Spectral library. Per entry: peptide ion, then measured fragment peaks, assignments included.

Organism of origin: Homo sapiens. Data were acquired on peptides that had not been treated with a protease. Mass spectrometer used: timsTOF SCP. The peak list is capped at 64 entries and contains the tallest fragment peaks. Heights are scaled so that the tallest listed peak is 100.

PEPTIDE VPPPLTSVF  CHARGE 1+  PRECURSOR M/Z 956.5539
294.185	3	b3+
308.199	3	PPL internal
312.195	3	PLT internal
391.235	5	b4+
399.228	5	PLTS internal
405.254	6	PPPL internal
409.250	7	PPLT internal
413.239	3	?
418.198	2	?
427.245	2	?
439.292	4	?
452.255	2	?
462.273	2	?
470.295	3	?
478.270	3	?
480.267	2	?
484.262	2	?
488.293	5	?
496.278	6	PPLTS internal
498.292	3	PLTSV internal
504.319	11	b5+
506.297	10	PPPLT internal
508.310	5	?
528.293	3	?
530.321	6	?
539.353	3	?
549.341	5	?
565.289	2	?
567.352	8	?
577.353	13	?
587.355	5	b6-H2O+
593.327	2	PPPLTS internal
595.347	16	PPLTSV internal
605.368	10	b6+
611.361	3	?
623.335	7	?
638.376	3	?
640.365	10	?
656.380	4	?
662.365	3	?
663.387	14	?
674.387	12	b7-H2O+
680.389	2	?
692.399	20	b7+
693.411	4	b7+ isotope
695.344	2	?
695.416	2	?
698.390	10	?
716.409	2	?
726.393	2	?
742.413	2	y7-H2O+
743.421	5	?
753.453	5	?
760.427	100	y7+
764.477	2	?
773.462	9	b8-H2O+
791.469	19	b8+
809.448	7	?
825.457	2	?
839.480	6	?
844.440	2	?
857.481	88	y8+
938.549	5	?
939.454	2	?
How sure: confident

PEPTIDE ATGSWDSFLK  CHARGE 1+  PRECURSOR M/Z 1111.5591
302.118	8	WD internal
331.150	7	?
371.135	6	?
407.267	23	y3+
414.179	8	?
419.216	13	?
428.171	7	?
446.167	12	GSWD internal
457.219	12	?
475.234	18	?
476.181	7	SWDS internal
485.214	11	b5-H2O+
490.211	8	?
494.298	100	y4+
504.230	9	?
515.213	7	?
530.202	10	?
533.209	6	?
536.213	9	WDSF internal
547.217	20	?
561.257	6	?
571.275	16	?
583.223	7	?
587.249	12	?
592.315	7	?
598.232	7	?
600.242	21	b6-H2O+
603.285	6	?
605.266	6	?
609.327	52	y5+
616.238	11	?
618.250	28	b6+
621.306	7	?
632.287	9	?
634.252	16	?
641.252	7	?
643.264	8	?
648.263	13	?
651.258	7	?
660.272	12	?
666.283	6	?
669.264	18	?
677.293	7	a7+
687.274	46	b7-H2O+
705.287	31	b7+
720.301	15	?
744.333	6	?
747.315	7	?
763.312	11	?
781.323	17	?
789.360	6	?
795.405	26	y6+
806.347	13	?
816.332	18	?
824.358	28	a8+
834.352	38	b8-H2O+
852.355	30	b8+
882.438	20	y7+
920.433	7	?
939.465	43	y8+
947.433	13	b9-H2O+
965.456	10	?
1076.529	6	?
1093.557	12	?
How sure: confident

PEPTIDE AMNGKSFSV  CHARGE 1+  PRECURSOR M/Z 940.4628
283.141	10	?
317.130	11	b3+
325.174	21	?
331.111	15	?
354.210	10	?
369.438	10	?
374.153	20	b4+
385.247	16	?
387.199	10	NGKS internal
414.178	18	?
425.193	13	?
433.219	10	?
490.243	14	?
502.247	44	b5+
503.238	21	?
507.280	14	?
514.302	11	?
516.255	17	?
534.268	10	?
551.330	17	?
553.256	30	?
561.266	27	?
567.315	17	y5+
571.276	23	b6-H2O+
589.277	100	b6+
621.298	21	?
624.334	24	y6+
639.369	10	?
676.306	11	?
682.384	10	?
708.353	22	a7+
718.330	33	b7-H2O+
721.355	13	y7-NH3+
735.360	16	?
736.344	54	b7+
738.377	51	y7+
779.329	12	?
795.381	59	a8+
798.495	12	?
805.357	18	b8-H2O+
809.437	27	?
812.477	15	?
821.473	13	?
823.386	41	b8+
824.525	17	?
826.437	13	?
827.424	37	?
840.493	19	?
841.401	21	?
867.522	10	?
881.391	16	?
882.499	10	?
886.436	12	?
894.502	17	?
897.550	38	?
905.465	14	?
911.592	97	?
912.541	82	?
914.538	13	?
922.515	21	?
923.463	71	?
924.540	15	?
942.119	11	?
942.353	13	?
How sure: confident

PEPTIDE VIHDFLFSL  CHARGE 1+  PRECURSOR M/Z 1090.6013
253.099	13	?
272.162	2	?
280.145	3	?
298.196	2	?
327.064	2	?
346.259	3	?
350.221	11	b3+
372.169	5	?
382.156	2	?
400.163	3	HDF internal
421.244	3	?
439.258	4	?
461.289	3	?
465.250	47	b4+
485.254	10	?
512.209	3	?
513.249	41	IHDF internal
519.240	2	?
523.247	3	?
524.351	2	?
539.034	2	?
541.245	7	?
558.247	3	?
578.324	3	?
584.318	16	a5+
612.314	100	b5+
614.323	3	?
626.334	8	?
629.342	2	?
632.330	9	?
633.325	3	?
640.319	2	?
642.308	3	?
654.327	4	?
660.319	31	?
679.386	6	?
686.371	2	?
697.408	15	a6+
700.410	3	?
717.397	3	?
725.401	96	b6+
729.342	10	?
731.389	4	?
747.357	4	?
759.383	6	?
773.406	10	?
778.393	2	?
801.395	3	?
804.413	2	?
811.346	3	?
826.469	3	?
829.412	2	?
844.476	11	a7+
872.468	41	b7+
878.444	25	y7+
902.435	3	?
907.392	2	?
932.381	2	?
942.496	2	?
959.499	13	b8+
967.561	3	?
1055.469	2	?
1072.453	4	?
1072.612	3	?
How sure: confident

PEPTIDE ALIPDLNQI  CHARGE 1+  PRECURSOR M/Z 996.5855
242.145	3	?
243.114	3	NQ internal
254.160	3	?
282.187	2	?
294.145	2	?
298.213	5	b3+
324.136	4	?
326.173	6	IPD internal
339.173	4	?
356.200	4	?
357.209	2	?
374.207	3	y3+
392.203	2	?
412.230	3	?
418.120	2	?
423.187	4	?
438.166	4	?
439.252	3	LIPD internal
440.215	21	PDLN internal
453.197	2	?
457.241	8	?
459.211	4	?
472.219	2	?
479.250	2	?
481.221	3	?
487.289	4	y4+
492.283	3	b5-H2O+
510.294	8	b5+
523.253	4	?
527.339	3	?
534.224	3	?
537.166	2	?
540.278	9	?
550.260	4	?
551.249	11	?
553.304	3	?
562.331	2	?
568.273	25	PDLNQ internal
569.266	8	?
579.321	2	?
585.285	3	y5-NH3+
588.277	2	?
596.346	6	?
622.284	2	?
623.373	10	b6+
624.332	4	?
637.347	2	?
639.325	3	?
653.365	2	?
654.352	4	?
664.331	7	?
667.352	12	?
681.368	4	y6-H2O+
682.344	34	y6-NH3+
689.369	2	?
699.367	100	y6+
735.353	2	?
737.421	7	b7+
752.392	5	?
754.450	4	?
812.448	16	y7+
865.483	9	b8+
978.501	2	?
998.461	7	?
How sure: confident